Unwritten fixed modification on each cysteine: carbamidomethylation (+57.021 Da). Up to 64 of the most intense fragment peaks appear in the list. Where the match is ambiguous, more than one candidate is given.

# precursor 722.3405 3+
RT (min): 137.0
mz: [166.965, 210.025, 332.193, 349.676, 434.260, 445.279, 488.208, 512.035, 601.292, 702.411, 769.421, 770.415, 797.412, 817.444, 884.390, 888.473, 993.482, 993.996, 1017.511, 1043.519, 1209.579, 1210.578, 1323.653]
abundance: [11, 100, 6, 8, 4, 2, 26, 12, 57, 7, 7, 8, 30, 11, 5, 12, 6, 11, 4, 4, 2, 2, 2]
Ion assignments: {"888.473": "y9", "817.444": "y8", "702.411": "y7", "332.193": "y3", "884.390": "b7", "1017.511": "y10", "445.279": "y4"}
Top hit: [-17.0265]-QKQDSWQYTEADGTVLGQK
Reliability: fairly confident, 90%
Runners-up: none found
Chemical formula: C94H141N25O34 | Error: -3.5 ppm | Matched intensity: 14% | Neutral mass: 2164.000 Da | Stretches of unproven order: Q1-Q7, Y8-T9, G13-V15, G17-K19

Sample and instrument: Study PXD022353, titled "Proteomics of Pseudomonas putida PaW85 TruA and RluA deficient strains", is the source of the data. This sample is of Pseudomonas putida KT2440 origin. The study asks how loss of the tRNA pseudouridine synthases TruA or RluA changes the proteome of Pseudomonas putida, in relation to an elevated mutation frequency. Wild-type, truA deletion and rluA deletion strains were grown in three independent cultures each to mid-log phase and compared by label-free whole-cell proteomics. Sample details: strain: PaW85 (KT2440 isogenic); material: whole cells; genotype: truA deletion; medium: M9 glucose + casamino acids; time: mid-log phase. The protease here was trypsin. Mass spectrometer: LTQ Orbitrap XL.